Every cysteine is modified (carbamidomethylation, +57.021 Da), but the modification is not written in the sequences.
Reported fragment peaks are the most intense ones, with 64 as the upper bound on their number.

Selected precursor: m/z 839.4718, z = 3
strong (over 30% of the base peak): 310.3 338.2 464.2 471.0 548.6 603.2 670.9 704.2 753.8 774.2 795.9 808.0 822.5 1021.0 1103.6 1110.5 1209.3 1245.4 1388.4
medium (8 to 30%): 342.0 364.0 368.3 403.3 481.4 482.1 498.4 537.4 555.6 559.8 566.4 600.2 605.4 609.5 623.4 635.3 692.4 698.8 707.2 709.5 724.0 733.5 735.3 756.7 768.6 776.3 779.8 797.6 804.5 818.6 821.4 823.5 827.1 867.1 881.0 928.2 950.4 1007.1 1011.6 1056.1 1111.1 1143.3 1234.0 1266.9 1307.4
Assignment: IFEPIGVIAAVVPTTNPTSTTIFK
Assignment confidence: fairly confident, 90%
Modifications: none
Calculated mass: 2515.3938 Da
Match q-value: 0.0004
Organism: Anaerotignum neopropionicum
Measured neutral mass: 2515.394 Da
Order taken from the database: I1-I5, G6-V7, I8-A10, P13-K24
Assignments:
1110.5 → b11
704.2 → b14++ or y13++
753.8 → y14++
1307.4 → y12
881.0 → y17++
600.2 → b5
1011.6 → b10
605.4 → b12++

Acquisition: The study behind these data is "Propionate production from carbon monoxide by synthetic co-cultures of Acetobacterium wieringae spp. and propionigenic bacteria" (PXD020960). Species in the dataset: Acetobacterium wieringae and Anaerotignum neopropionicum DSM 3847. Cleavage enzyme: trypsin. MS2 spectra: CID, acquired on LTQ Orbitrap. Expect fragment mass errors of up to 0.5 m/z.